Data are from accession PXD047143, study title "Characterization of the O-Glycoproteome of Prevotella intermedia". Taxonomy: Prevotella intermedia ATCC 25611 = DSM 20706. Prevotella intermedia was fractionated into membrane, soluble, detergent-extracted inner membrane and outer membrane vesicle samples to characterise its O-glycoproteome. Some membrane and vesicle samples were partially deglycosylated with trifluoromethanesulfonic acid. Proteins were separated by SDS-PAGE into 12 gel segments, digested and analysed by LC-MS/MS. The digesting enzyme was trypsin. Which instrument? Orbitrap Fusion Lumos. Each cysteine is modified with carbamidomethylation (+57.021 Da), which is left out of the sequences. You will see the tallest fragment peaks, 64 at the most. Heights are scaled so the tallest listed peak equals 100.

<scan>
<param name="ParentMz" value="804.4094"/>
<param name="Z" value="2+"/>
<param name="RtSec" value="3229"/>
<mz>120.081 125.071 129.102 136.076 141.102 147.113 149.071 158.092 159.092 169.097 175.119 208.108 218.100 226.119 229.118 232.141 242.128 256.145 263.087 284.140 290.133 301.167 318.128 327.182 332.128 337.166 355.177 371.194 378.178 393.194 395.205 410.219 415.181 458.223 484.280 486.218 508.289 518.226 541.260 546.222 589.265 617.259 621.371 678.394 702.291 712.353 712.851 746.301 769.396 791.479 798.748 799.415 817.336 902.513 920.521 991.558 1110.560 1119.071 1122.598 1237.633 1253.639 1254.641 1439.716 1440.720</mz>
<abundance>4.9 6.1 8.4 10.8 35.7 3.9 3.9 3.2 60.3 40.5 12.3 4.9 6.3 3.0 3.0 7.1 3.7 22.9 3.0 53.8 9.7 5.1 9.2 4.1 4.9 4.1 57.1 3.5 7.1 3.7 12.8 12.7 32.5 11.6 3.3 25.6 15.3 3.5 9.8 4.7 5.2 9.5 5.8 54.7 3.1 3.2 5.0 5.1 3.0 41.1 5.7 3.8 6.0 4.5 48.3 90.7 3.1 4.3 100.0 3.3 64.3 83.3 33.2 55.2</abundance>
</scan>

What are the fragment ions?
136.076 immonium Y; 141.102 a2; 158.092 y1-NH3; 159.092 immonium W; 169.097 b2; 175.119 y1; 232.141 y2; 256.145 int(PW-CO); 263.087 int(MM); 284.140 int(PW); 290.133 int(WM-CO); 318.128 int(WM); 327.182 a3; 332.128 int(MAE); 337.166 b3-H2O; 355.177 b3; 371.194 int(AEIG); 378.178 y3-NH3; 395.205 y3; 415.181 int(PWM); 458.223 a4; 486.218 b4; 508.289 y4; 546.222 int(PWMM); 589.265 a5; 617.259 b5; 621.371 y5; 678.394 y6; 746.301 int(PWMMAE); 791.479 y7; 817.336 b7; 902.513 y8-H2O; 920.521 y8; 991.558 y9; 1122.598 y10; 1253.639 y11; 1254.641 y11+i; 1439.716 y12; 1440.720 y12+i

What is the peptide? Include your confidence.
1. APWMMAEIGIIYGR (confidence 99%)

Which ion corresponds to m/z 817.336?
m/z 817.336: b7, the first 7 residues (APWMMAE), charge 1+.

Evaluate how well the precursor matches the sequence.
m/z (calc) = 804.4073; error = +2.6 ppm.

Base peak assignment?
m/z 1122.598 is labelled y10, which refers to the last 10 residues (MAEIGIIYGR), charge 1+.